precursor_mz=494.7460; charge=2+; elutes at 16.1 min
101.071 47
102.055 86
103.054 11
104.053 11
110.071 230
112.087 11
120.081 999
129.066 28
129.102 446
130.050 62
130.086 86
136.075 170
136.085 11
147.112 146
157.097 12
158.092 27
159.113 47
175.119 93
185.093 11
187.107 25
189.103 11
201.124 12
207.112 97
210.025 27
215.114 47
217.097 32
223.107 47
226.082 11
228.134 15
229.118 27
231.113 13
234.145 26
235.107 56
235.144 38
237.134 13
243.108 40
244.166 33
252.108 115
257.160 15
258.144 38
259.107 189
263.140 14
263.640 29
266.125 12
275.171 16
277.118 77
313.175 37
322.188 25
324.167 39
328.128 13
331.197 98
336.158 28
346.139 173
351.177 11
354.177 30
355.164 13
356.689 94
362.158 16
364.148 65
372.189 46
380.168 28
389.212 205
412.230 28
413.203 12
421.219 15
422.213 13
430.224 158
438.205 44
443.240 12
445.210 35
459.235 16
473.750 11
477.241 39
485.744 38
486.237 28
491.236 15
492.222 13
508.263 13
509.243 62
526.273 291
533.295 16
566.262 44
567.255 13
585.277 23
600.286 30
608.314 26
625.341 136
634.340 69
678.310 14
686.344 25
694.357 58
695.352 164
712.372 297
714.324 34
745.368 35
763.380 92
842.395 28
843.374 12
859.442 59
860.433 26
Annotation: 120.081 -> immonium F; 129.102 -> y1-H2O; 712.372 -> y6; 526.273 -> y4; 110.071 -> immonium H; 389.212 -> y3; 259.107 -> b2-H2O; 346.139 -> b3-H2O; 695.352 -> y6-NH3; 430.224 -> y7 2+; 147.112 -> y1; 625.341 -> y5; 252.108 -> internal HN; 207.112 -> internal FS-CO; 356.689 -> y6 2+; 102.055 -> a1; 130.086 -> y1-NH3; 277.118 -> b2; 364.148 -> b3; 130.050 -> b1; 509.243 -> y4-NH3; 859.442 -> y7; 694.357 -> y6-H2O; 235.107 -> internal FS; 101.071 -> immonium Q; 215.114 -> internal NQ-CO; 159.113 -> internal SV-CO; 372.189 -> y3-NH3; 243.108 -> internal NQ; 324.167 -> internal SVH; 485.744 -> p-H2O 2+; 258.144 -> y2-NH3; 313.175 -> y5 2+; 445.210 -> b4-H2O; 714.324 -> b6; 217.097 -> internal FS-H2O; 600.286 -> b5; 263.640 -> y4 2+; 486.237 -> p-NH3 2+; 336.158 -> a3; 380.168 -> internal HNQ; 608.314 -> y5-NH3; 187.107 -> internal SV; 275.171 -> y2; 421.219 -> y7-H2O 2+; 257.160 -> y2-H2O; 237.134 -> internal VH; 508.263 -> y4-H2O; 351.177 -> internal VHN
Peptide matches:
* (ac)-SFSVHNQK	very strong
Formula: C43H65N13O14
Mass error: +0.1 ppm
Bonds covered: 7 of 7
Source protein: Testis-expressed protein 47 (TEX47, Q8TBZ9)
Precursor neutral mass: 987.477 Da

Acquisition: Sample species: Homo sapiens. Sample details: material: ejaculated spermatozoa. The peptides come from proteins digested with trypsin. Precursor fragmentation: HCD.